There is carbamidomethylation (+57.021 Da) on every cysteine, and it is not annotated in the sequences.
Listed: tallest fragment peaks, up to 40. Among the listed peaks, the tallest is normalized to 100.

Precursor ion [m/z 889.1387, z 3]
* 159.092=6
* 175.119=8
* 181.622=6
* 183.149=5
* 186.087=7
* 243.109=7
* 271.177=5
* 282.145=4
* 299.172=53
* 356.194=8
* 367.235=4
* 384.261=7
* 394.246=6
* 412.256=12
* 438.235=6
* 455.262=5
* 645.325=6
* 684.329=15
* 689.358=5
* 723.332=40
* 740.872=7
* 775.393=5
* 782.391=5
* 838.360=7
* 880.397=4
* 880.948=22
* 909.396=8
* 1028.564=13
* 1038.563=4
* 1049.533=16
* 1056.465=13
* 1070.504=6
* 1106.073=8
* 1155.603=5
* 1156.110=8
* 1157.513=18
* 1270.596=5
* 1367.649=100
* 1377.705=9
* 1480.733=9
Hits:
  QNIVLPSDDKGELDLPLENLDLSK [uncertain]
Measured neutral mass: 2664.394 Da
Ions assigned: 243.11: b2, 356.19: b3, 438.24: b4-NH3, 455.26: b4, 1028.56: y9, 1049.53: y19^2, 1106.07: y20^2, 1155.60: y21^2, 1156.11: y21^2 isotope
Probable co-eluting peptide: QGLLPLTFADPSDYNK [z=2] - 186.09: b2, 299.17: b3, 412.26: b4, 723.33: y6, 838.36: y7, 909.40: y8, 1056.47: y9, 1157.51: y10, 1270.60: y11, 1367.65: y12, 1480.73: y13

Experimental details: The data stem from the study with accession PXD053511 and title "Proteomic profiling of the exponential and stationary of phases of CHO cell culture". Species: Cricetulus griseus. Sample details: strain: CHO-K1GS (non-antibody producing); material: cell pellet; medium: CD FortiCHO with 4 mM L-glutamine; treatment: cycloheximide before harvest; dose: 100 µg/ml for 5 min; time: 96 h (exponential phase). The proteins had been digested by trypsin. The mass spectrometer used was Orbitrap Eclipse, with HCD as the fragmentation method.